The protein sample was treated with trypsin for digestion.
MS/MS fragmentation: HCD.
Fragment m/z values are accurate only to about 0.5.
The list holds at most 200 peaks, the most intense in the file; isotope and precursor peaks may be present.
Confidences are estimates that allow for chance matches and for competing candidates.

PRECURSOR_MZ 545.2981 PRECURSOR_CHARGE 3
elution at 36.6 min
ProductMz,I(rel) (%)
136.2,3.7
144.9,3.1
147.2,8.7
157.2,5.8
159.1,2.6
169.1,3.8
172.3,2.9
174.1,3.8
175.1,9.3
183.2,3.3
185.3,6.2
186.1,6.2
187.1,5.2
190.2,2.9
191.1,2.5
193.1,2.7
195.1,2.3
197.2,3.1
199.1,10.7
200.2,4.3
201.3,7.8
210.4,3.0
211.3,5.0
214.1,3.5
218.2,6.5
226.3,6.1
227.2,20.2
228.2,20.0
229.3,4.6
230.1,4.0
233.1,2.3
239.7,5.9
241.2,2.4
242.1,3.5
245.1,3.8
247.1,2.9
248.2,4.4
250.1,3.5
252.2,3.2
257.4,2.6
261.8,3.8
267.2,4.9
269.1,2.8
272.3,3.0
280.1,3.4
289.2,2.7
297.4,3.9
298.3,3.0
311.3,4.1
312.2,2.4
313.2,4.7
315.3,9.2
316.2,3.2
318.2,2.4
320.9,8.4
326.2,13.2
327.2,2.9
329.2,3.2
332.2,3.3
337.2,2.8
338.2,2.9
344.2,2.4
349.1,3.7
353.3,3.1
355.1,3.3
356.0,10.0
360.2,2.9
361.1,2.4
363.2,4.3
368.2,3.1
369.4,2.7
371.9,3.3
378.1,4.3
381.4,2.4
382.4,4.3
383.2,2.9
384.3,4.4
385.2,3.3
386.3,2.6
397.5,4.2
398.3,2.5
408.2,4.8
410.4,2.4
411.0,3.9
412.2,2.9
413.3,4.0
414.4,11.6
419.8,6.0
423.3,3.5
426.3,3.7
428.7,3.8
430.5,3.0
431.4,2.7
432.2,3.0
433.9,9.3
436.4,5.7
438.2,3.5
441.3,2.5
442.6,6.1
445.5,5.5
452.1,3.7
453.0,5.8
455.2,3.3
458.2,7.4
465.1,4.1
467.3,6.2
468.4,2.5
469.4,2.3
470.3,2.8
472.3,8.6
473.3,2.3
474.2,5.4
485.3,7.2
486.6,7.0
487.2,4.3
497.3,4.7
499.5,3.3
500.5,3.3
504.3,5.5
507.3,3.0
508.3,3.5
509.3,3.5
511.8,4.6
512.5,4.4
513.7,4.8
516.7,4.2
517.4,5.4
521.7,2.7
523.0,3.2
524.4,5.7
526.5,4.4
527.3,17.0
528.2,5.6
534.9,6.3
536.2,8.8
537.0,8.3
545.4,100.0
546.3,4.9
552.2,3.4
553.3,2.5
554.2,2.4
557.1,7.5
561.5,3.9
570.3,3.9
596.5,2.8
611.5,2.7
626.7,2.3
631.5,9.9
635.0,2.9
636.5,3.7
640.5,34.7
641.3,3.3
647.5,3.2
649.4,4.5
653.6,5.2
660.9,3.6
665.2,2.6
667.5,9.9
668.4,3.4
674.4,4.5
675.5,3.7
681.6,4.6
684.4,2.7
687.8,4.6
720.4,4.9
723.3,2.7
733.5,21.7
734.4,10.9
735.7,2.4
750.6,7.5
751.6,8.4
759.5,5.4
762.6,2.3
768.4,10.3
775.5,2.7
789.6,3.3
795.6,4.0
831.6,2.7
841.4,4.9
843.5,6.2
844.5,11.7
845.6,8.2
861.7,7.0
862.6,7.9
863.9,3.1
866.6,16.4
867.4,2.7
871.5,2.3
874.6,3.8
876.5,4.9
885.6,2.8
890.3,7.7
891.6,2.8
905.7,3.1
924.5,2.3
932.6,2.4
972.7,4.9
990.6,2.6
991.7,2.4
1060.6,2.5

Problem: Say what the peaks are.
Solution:
147.2 → y1 +K
218.2 → y2 +A
315.3 → y3 +P
414.4 → y4 +V
640.5 → y6 +PE
866.6 → y8 +PE
596.5 → b6
667.5 → b7 +A
768.4 → b8 +T
353.3 → b3-H2O
751.6 → y7-H2O or b8-NH3
641.3 → y6 13C
668.4 → b7 13C
867.4 → y8 13C

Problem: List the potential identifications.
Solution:
#1 LKEAPGATPEPEVPAK (confidence 0.99)

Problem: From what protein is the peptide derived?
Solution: Uncharacterized protein (DR_1422, Q9RUG4), residues 163 to 178.

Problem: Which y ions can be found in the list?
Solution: y1, y2, y3, y4, y6 and y8.

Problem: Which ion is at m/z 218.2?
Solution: m/z 218.2 is due to y2, that is, the last 2 residues (AK), charge 1+.